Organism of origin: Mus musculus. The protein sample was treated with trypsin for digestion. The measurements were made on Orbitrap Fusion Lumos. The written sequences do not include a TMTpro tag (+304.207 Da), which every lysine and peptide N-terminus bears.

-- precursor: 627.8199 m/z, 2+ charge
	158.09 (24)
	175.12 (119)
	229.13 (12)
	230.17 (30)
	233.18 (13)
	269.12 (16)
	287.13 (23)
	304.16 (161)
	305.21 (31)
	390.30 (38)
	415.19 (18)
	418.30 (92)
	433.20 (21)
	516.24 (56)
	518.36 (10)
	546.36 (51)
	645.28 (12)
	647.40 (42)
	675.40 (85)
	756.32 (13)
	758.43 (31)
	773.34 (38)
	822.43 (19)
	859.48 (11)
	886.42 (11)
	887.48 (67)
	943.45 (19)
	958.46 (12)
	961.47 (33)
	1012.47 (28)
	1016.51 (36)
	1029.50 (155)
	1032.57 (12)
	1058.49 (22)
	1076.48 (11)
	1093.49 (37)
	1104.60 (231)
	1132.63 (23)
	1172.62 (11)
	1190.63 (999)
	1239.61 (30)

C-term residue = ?
R = arginine.

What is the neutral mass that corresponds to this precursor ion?
It is 1253.625 Da, since (m/z − 1.00728) × 2 gives that value.

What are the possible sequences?
1. IQEM(ox)EER | 0.99

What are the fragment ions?
ion	m/z
y2	304.16
y1	175.12
b1	418.30
b3	675.40
b5-CH4SO	887.48
y4-CH4SO	516.24
b2	546.36
a3	647.40
y6-CH4SO	773.34
a1	390.30
intact tag	305.21
b4-CH4SO	758.43
y1-NH3	158.09
y2-NH3	287.13
y3	433.20
b4	822.43
y3-H2O	415.19
y5-CH4SO	645.28
a2	518.36

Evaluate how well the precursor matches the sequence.
By calculation the m/z is 627.8196, which means an error of +0.5 ppm.

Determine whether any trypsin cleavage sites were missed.
There are none.

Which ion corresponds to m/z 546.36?
The signal at m/z 546.36 is annotated b2: the first 2 residues (IQ), charge 1+.